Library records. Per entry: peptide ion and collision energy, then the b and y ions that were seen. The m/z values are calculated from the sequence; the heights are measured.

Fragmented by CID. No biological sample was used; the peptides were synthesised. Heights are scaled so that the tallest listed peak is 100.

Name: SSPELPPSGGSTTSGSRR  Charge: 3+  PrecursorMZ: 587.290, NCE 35
623.810 100 (y13^2+)
793.376 29 (b17^2+)
793.400 29 (y16^2+)
514.251 20 (b5)
680.352 12 (y14^2+)
575.284 9 (y12^2+)
744.874 7 (y15^2+)
401.167 2 (b4)
175.071 1 (b2)
175.119 1 (y1)
795.388 1 (b8)
483.242 1 (y10^2+)
272.124 1 (b3)
426.220 1 (y8^2+)
708.356 1 (b7)
418.252 1 (y3)
908.454 1 (y9)
475.274 1 (y4)
238.140 1 (y4^2+)
851.433 1 (y8)
331.220 1 (y2)
332.180 1 (y6^2+)
852.410 1 (b9)
611.304 1 (b6)
764.401 1 (y7)
454.731 1 (y9^2+)
996.463 1 (b11)

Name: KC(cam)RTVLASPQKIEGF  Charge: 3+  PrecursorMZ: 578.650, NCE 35
409.724 100 (y7^2+)
756.422 94 (b13^2+)
818.441 79 (y7)
458.755 74 (b8^2+)
784.932 73 (b14^2+)
803.424 71 (y14^2+)
691.900 67 (b12^2+)
635.358 28 (b11^2+)
379.721 27 (b6^2+)
415.239 27 (b7^2+)
571.311 25 (b10^2+)
453.240 24 (y8^2+)
916.503 21 (b8)
223.108 20 (y2)
223.121 20 (b3^2+)
905.473 19 (y8)
829.471 16 (b7)
758.434 16 (b6)
352.150 13 (y3)
976.510 12 (y9)
721.388 10 (y6)
645.350 8 (b5)
645.359 8 (y12^2+)
323.179 8 (b5^2+)
166.086 8 (y1)
593.329 6 (y5)
546.282 5 (b4)
507.282 5 (b9^2+)
465.234 3 (y4)
723.409 3 (y13^2+)
1089.594 3 (y10)
545.301 2 (y10^2+)
488.759 2 (y9^2+)
1141.615 1 (b10)
273.644 1 (b4^2+)
297.168 1 (y5^2+)
1188.662 1 (y11)
1013.556 1 (b9)

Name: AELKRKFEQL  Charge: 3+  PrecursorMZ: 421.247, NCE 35
565.819 100 (b9^2+)
531.327 76 (y8^2+)
501.790 33 (b8^2+)
201.087 26 (b2)
474.785 12 (y7^2+)
595.848 10 (y9^2+)
132.102 10 (y1)
363.735 6 (b6^2+)
389.203 4 (y3)
437.269 4 (b7^2+)
314.171 2 (b3)
260.160 2 (y2)
299.687 2 (b5^2+)
536.271 1 (y4)
726.462 1 (b6)
598.367 1 (b5)
442.266 1 (b4)
820.468 1 (y6)
664.366 1 (y5)
873.531 1 (b7)
1002.573 1 (b8)

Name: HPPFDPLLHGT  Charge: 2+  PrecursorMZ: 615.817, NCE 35
547.287 100 (y10^2+)
637.367 23 (y6)
594.267 22 (b5)
527.777 15 (b9^2+)
917.488 12 (b8)
556.288 10 (b10^2+)
996.515 9 (y9)
314.146 8 (y3)
235.119 8 (b2)
459.248 7 (b8^2+)
899.462 5 (y8)
1093.568 3 (y10)
804.404 2 (b7)
427.230 1 (y4)
498.761 1 (y9^2+)
752.394 1 (y7)
479.240 1 (b4)
540.314 1 (y5)
1054.547 1 (b9)
450.235 1 (y8^2+)
691.320 1 (b6)
1111.568 1 (b10)
177.087 1 (y2)
332.172 1 (b3)
376.701 1 (y7^2+)

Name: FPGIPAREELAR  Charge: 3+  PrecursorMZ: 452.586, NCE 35
556.315 100 (y10^2+)
471.262 73 (y8^2+)
604.841 62 (y11^2+)
387.217 14 (y6^2+)
415.234 13 (b4)
245.128 9 (b2)
527.804 6 (y9^2+)
302.150 4 (b3)
434.737 2 (b8^2+)
359.240 1 (y3)
246.156 1 (y2)
422.735 1 (y7^2+)
583.324 1 (b6)
175.119 1 (y1)
370.216 1 (b7^2+)
499.259 1 (b9^2+)
617.325 1 (y5)
591.319 1 (b11^2+)
488.283 1 (y4)
512.287 1 (b5)
739.425 1 (b7)
309.166 1 (y5^2+)
180.124 1 (y3^2+)
773.426 1 (y6)
868.468 1 (b8)
1111.622 1 (y10)